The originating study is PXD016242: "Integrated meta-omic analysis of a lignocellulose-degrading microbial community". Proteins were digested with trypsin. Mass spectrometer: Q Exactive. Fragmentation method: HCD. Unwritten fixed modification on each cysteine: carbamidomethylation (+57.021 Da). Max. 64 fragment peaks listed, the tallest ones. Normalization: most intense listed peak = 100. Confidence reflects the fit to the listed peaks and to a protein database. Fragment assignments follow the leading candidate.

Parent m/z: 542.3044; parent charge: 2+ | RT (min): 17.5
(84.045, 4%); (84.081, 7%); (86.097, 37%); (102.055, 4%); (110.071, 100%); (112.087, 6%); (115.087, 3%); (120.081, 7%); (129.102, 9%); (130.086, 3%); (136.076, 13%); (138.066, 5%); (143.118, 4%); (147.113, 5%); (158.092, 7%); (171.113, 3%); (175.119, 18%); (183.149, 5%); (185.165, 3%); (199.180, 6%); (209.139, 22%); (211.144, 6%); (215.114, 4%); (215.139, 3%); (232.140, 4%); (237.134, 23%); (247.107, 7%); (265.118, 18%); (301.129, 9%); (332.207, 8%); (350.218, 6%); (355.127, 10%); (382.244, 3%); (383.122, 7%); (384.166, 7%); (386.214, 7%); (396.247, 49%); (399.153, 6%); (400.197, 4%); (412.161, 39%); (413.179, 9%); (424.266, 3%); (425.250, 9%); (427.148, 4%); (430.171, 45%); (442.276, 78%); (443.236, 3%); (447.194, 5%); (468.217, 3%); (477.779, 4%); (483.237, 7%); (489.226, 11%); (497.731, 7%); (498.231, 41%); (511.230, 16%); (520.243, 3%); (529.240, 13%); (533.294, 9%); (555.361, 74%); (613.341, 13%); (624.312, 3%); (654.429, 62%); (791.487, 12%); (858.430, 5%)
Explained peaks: 175.12 -> y1 | 232.14 -> y2 | 442.28 -> y4 | 555.36 -> y5 | 654.43 -> y6 | 791.49 -> y7 | 396.25 -> y7²⁺ | 477.78 -> y8²⁺ | 430.17 -> b3 | 529.24 -> b4 | 158.09 -> y1-NH3 | 215.11 -> y2-NH3 | 424.27 -> y4-H2O | 425.25 -> y4-NH3 | 412.16 -> b3-H2O | 511.23 -> b4-H2O | 624.31 -> b5-H2O | 102.06 -> a1 | 265.12 -> a2 | 533.29 -> precursor-H2O²⁺ | 143.12 -> LG-CO internal | 171.11 -> LG internal | 183.15 -> IP-CO internal | 209.14 -> HV-CO internal | 211.14 -> IP internal | 237.13 -> HV internal | 301.13 -> YH internal | 350.22 -> HVI internal | 400.20 -> YHV internal | 84.05 -> Imm-E-H2O | 86.10 -> Imm-L/I | 110.07 -> Imm-H | 112.09 -> Imm-R-NH3 | 136.08 -> Imm-Y
Ranked matches:
#1 EYHVIPLGR [0.90]
Mods: none | Theoretical neutral mass: 1082.5873 Da | Mass error: +6.4 ppm | Protein match: UDP-galactopyranose mutase (glf, B5Y7Q4) | Taxon: Coprothermobacter proteolyticus | Measured neutral mass: 1082.594 Da